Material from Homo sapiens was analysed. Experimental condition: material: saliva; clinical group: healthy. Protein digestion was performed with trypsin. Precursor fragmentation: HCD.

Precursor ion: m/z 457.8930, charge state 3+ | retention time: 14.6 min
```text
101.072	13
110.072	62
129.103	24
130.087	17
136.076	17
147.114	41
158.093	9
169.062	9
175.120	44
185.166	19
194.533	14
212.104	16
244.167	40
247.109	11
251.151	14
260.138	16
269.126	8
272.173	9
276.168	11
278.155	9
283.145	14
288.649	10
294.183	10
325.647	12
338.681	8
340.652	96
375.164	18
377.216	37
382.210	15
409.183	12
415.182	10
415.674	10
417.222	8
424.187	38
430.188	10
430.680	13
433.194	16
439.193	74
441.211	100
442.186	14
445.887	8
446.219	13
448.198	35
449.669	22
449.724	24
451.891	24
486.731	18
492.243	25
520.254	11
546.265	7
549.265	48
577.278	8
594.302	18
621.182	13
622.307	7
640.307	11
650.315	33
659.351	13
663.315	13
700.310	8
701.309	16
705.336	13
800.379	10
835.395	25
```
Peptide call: QGTIHGQTGDTTR [secure]
Molecular formula: C54H90N20O22 | Precursor mass error: +2.4 ppm | Backbone bonds with an ion: 10 of 12 | Measured neutral mass: 1370.657 Da
Annotated peaks:
101.072,a1
110.072,imm H
158.093,a2
169.062,b2-17
175.120,y1
260.138,b5-18^2
269.126,b3-18
276.168,y2
288.649,b6-18^2
377.216,y3
382.210,b4-18
451.891,precursor-18^3
486.731,y9^2
492.243,y4
520.254,b5-17
549.265,y5
577.278,b6-17
594.302,b6
622.307,y12^2
650.315,y6
705.336,b7-17
835.395,y8